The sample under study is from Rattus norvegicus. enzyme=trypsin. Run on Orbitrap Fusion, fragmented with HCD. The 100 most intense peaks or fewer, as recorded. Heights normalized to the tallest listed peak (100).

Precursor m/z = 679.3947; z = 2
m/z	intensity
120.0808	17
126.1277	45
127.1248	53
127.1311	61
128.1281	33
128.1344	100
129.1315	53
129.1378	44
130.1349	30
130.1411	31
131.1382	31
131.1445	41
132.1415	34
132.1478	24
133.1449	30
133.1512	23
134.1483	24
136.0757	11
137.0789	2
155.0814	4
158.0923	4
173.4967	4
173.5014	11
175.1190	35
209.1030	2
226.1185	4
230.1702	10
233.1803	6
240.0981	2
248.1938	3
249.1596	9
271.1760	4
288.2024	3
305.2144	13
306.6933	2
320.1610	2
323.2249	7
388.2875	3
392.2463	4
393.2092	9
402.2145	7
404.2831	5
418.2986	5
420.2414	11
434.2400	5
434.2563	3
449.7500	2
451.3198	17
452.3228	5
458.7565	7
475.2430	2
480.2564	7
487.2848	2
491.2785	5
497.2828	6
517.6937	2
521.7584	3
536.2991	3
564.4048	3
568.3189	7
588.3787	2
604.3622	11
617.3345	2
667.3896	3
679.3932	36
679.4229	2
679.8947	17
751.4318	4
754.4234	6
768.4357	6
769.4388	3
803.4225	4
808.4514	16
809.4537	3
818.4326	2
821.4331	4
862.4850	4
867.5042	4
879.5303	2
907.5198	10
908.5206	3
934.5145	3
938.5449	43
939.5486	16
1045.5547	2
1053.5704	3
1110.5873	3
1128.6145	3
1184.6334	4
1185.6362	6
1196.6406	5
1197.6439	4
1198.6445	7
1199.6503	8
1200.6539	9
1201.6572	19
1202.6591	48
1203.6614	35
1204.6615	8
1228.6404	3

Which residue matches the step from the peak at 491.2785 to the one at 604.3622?
Gap 113.0837: leucine or isoleucine (L/I), residue mass 113.0841.

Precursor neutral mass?
The value is 1356.775 Da, the product of (m/z − 1.00728) and 2.

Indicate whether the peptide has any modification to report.
Yes. To report: a TMTpro tag on the N-terminus.

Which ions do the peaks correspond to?
128.1344 [reporter ion]; 127.1311 [reporter ion]; 127.1248 [reporter ion]; 129.1315 [reporter ion]; 126.1277 [reporter ion]; 129.1378 [reporter ion]; 938.5449 [y8]; 131.1445 [reporter ion]; 679.3932 [p(2+)]; 175.1190 [y1]; 132.1415 [reporter ion]; 128.1281 [reporter ion]; 130.1411 [reporter ion]; 131.1382 [reporter ion]; 133.1449 [reporter ion]; 130.1349 [reporter ion]; 134.1483 [reporter ion]; 132.1478 [reporter ion]; 133.1512 [reporter ion]; 679.8947 [p(2+) 13C]; 120.0808 [immonium F]; 808.4514 [b5]; 939.5486 [y8 13C]; 305.2144 [cleaved tag]; 136.0757 [immonium Y]; 604.3622 [b3]; 420.2414 [b1]; 907.5198 [b6]; 754.4234 [y6]; 491.2785 [b2]; 434.2400 [y3-NH3]; 751.4318 [b4]; 158.0923 [y1-NH3]; 392.2463 [a1]; 271.1760 [y2-NH3]; 867.5042 [y7]; 908.5206 [b6 13C]; 434.2563 [y7(2+)]; 809.4537 [b5 13C]; 288.2024 [y2]; 320.1610 [internal GVY]; 137.0789 [immonium Y 13C]; 879.5303 [a6]

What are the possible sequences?
[+304.2071]-DALFGVYIR
Posterior probability: 99%
Lower-ranked matches: none found